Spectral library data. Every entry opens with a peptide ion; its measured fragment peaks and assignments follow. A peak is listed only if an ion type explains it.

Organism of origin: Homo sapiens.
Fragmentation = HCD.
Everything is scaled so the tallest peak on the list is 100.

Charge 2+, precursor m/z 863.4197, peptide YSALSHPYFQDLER
110.072	13	imm(H)
136.076	10	imm(Y)
173.129	4	internal LS-28
175.120	11	y1
183.113	4	internal LS-18
201.124	8	internal LS
225.098	7	internal SH
233.093	7	b2-18
251.102	4	b2
287.134	4	y2-17
304.130	17	b3-18
322.142	7	b3
391.160	4	internal FQD
417.248	18	y3
593.790	8	y9-18^2
602.791	7	y9^2
631.324	12	a6
641.307	12	b6-18
646.303	5	y10^2
646.804	5	y10^2 iso1
659.317	18	b6
781.886	8	y13^2
782.390	11	y13^2 iso1
807.399	7	y6
854.405	4	p-18^2
854.914	6	p-17^2
970.457	7	y7
1067.522	100	y8
1204.584	16	y9
1291.612	15	y10
1309.564	4	b11
Est. probability: 99%

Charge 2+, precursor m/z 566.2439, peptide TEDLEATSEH
102.056	10	imm(E)
110.072	42	imm(H)
156.076	62	y1
201.124	9	internal DL-28
203.103	100	a2
229.118	10	internal DL
231.098	58	b2
243.134	7	internal LE
285.119	9	y2
328.112	10	b3-18
346.124	63	b3
372.152	15	y3
473.198	28	y4
544.232	47	y5
655.266	9	y6-18
673.275	44	y6
786.361	13	y7
901.380	38	y8
Est. probability: 99%

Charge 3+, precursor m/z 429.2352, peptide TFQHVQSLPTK
110.072	10	imm(H)
120.081	29	imm(F)
129.102	22	y1-18
130.086	12	y1-17
147.113	18	y1
199.108	6	internal PT
221.128	100	a2
237.134	5	internal HV
248.161	10	y2
249.123	10	b2
327.202	7	y3-18
345.213	59	y3
365.194	7	internal QHV
413.192	9	internal FQH
455.260	31	y8^2
458.296	7	y4
510.286	44	y9-18^2
510.782	51	y9-17^2
514.243	3	b4
519.292	6	y9^2
545.330	18	y5
592.825	21	y10^2
656.360	11	y6-17
673.388	17	y6
772.457	27	y7
909.513	13	y8
Est. probability: 99%